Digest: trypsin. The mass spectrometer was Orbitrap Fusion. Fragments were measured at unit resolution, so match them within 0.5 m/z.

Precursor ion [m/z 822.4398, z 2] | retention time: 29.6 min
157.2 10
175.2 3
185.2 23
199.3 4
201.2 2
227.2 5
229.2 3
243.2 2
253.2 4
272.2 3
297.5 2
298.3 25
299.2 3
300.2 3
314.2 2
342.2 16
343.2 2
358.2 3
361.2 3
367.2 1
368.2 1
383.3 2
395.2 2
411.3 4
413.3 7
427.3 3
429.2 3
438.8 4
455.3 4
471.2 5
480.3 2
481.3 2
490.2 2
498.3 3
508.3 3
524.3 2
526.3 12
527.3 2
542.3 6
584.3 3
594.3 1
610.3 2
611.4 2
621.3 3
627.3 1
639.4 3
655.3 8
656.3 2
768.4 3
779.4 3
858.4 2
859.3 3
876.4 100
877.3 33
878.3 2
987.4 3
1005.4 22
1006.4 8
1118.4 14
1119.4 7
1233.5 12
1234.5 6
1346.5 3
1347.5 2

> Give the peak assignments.
ion	m/z
a2 or y1-H2O	157.2
y1	175.2
b2	185.2
b3	298.3
y3	361.2
a4	383.3
b4	411.3
y8(2+)	438.8
y4	490.2
a5	498.3
b5-H2O	508.3
b5	526.3
b5 isotope	527.3
b6	639.4
b7	768.4
y7	779.4
y8-H2O	858.4
y8-NH3	859.3
y8	876.4
y8 isotope	877.3
y9-H2O	987.4
y9	1005.4
y9 isotope	1006.4
y10	1118.4
y10 isotope	1119.4
y11	1233.5
y11 isotope	1234.5
y12	1346.5
y12 isotope	1347.5

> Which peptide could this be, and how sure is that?
AILLDLEPGTMESVR, 99%

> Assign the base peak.
That's y8 at m/z 876.4, in other words the last 8 residues (PGTMESVR), charge 1+.